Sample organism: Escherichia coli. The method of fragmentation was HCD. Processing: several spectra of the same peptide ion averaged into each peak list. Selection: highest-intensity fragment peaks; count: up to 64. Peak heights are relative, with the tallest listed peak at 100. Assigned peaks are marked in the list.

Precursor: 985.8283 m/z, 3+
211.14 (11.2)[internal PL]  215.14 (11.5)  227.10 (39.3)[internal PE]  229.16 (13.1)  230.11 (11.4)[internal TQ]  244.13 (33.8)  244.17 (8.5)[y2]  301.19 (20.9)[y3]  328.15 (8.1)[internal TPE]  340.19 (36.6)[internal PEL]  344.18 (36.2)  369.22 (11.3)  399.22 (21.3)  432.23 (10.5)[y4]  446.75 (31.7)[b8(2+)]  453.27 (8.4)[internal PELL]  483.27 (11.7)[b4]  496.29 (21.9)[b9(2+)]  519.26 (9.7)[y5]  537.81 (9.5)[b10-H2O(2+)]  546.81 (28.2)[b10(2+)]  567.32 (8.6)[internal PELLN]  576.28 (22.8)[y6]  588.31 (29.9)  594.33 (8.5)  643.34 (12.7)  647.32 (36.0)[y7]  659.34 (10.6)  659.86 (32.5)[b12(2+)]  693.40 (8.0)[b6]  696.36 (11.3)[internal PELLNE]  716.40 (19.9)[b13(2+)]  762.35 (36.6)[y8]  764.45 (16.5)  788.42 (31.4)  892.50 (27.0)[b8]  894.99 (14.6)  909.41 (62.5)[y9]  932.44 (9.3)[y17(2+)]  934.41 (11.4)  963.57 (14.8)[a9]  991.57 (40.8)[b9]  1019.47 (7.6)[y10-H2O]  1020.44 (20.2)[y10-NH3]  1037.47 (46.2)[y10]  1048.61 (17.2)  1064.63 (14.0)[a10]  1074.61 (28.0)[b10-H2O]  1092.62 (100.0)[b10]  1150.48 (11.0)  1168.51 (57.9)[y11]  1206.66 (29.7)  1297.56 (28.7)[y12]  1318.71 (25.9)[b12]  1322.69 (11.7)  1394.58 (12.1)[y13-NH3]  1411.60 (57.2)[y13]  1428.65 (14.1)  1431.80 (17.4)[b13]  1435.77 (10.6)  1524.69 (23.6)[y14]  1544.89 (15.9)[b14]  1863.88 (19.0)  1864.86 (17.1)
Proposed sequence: PTQRPLAQVTPELLNEMQFDAGSMGPK
Conf.: confident, 99%
Molecular formula: C128H207N35O41S2 | Calculated monoisotopic mass: 2954.4630 Da | Share of listed intensity explained: 73% | Residues whose order the peaks leave open: P1-R4, P5-L6, A7-Q8, P11-E12, P26-K27